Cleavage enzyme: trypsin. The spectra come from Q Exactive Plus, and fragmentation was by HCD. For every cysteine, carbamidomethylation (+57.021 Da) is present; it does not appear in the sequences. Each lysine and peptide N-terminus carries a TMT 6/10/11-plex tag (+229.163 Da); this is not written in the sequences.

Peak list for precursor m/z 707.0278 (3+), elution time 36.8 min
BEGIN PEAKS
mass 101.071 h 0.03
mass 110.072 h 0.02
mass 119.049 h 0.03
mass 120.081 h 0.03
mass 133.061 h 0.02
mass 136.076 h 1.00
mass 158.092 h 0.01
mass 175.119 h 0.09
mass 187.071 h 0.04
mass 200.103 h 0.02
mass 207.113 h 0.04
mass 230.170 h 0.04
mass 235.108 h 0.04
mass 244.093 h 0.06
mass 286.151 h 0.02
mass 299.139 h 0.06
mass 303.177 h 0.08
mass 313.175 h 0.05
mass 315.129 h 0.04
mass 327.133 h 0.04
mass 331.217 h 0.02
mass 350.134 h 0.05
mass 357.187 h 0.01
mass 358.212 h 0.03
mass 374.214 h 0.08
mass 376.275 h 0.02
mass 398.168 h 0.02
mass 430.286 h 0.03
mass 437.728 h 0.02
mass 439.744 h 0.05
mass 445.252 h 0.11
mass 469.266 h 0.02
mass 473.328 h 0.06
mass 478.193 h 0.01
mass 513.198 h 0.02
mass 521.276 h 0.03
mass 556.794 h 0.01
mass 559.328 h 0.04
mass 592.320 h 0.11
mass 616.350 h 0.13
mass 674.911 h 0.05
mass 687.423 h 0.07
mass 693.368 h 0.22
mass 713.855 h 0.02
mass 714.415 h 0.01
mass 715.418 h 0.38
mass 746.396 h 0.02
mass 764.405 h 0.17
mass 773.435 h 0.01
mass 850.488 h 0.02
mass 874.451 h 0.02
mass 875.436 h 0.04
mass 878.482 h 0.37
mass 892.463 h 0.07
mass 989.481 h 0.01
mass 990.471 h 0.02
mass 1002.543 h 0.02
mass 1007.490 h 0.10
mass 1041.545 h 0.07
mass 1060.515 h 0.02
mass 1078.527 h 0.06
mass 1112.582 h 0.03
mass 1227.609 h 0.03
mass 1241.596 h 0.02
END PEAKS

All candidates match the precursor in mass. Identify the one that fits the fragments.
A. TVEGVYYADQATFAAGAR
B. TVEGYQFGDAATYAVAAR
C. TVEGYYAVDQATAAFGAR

A, that is, TVEGVYYADQATFAAGAR. Ion matches (b and y): 20 for A, 5 for B and 14 for C.

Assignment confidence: firm
Peak labels:
mz,ion
175.119,y1
303.177,y3
374.214,y4
445.252,y5
592.320,y6
693.368,y7
764.405,y8
892.463,y9
1007.490,y10
1078.527,y11
1241.596,y12
331.217,b1
430.286,b2
559.328,b3
616.350,b4
715.418,b5
878.482,b6
1041.545,b7
1112.582,b8
1227.609,b9
158.092,y1-NH3
286.151,y3-NH3
357.187,y4-NH3
746.396,y8-H2O
874.451,y9-H2O
875.436,y9-NH3
437.728,y9-H2O++
989.481,y10-H2O
990.471,y10-NH3
1060.515,y11-H2O
687.423,a5
850.488,a6
187.071,internal EG
200.103,internal QA
207.113,internal YA-CO
235.108,internal YA
244.093,internal DQ
299.139,internal YY-CO
315.129,internal ADQ
327.133,internal YY
350.134,internal YAD
398.168,internal YYA
478.193,internal YADQ
513.198,internal YYAD
101.071,Q immonium
120.081,F immonium
136.076,Y immonium
230.170,intact tag